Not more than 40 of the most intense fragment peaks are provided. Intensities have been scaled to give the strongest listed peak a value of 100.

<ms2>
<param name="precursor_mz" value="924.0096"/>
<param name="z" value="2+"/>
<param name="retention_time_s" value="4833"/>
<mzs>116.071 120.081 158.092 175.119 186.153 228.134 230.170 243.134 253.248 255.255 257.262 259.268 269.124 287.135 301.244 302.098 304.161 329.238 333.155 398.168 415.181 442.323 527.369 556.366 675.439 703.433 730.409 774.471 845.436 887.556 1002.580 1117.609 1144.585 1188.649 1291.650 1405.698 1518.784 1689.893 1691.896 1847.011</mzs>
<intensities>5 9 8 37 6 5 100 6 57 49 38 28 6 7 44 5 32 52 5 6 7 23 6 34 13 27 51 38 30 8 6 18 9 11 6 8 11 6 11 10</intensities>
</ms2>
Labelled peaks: 175.119: y_1, 304.161: y_2, 730.409: y_6, 845.436: y_7, 1144.585: y_10, 1291.650: y_11, 1405.698: y_12, 1518.784: y_13, 329.238: b_1, 442.323: b_2, 556.366: b_3, 703.433: b_4, 774.471: b_5, 887.556: b_6, 1002.580: b_7, 1117.609: b_8, 1188.649: b_9, 158.092: y_1-NH3, 287.135: y_2-NH3, 301.244: a_1, 675.439: a_4, 1847.011: p, 228.134: internal LN, 243.134: internal LE, 302.098: internal DDA, 333.155: internal NFA, 415.181: internal AIDD, 120.081: immonium F, 230.170: whole tag
Candidates, best first:
#1 (tmt)-VLNFAIDDAILEER, 99%
Modifications: a TMT 6/10/11-plex tag on the N-terminus; Chemical formula: C80[13C]4H136N19[15N]O26; Monoisotopic mass: 1846.0039 Da; Error: +0.4 ppm; Explained intensity: 74%; Bonds covered: 11 of 13; Protein match: adenylate kinase (KIW84_042018, A0A9D5AS10); Species: Pisum sativum; Stretches of unproven order: I10-E12

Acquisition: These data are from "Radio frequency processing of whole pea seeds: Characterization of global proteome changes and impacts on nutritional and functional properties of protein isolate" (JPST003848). The sample material stems from Lathyrus oleraceus subsp. oleraceus. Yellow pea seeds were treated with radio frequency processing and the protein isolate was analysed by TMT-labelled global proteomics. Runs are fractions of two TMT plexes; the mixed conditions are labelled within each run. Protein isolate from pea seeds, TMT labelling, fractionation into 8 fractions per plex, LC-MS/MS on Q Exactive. Digestion: trypsin. The data come from Q Exactive.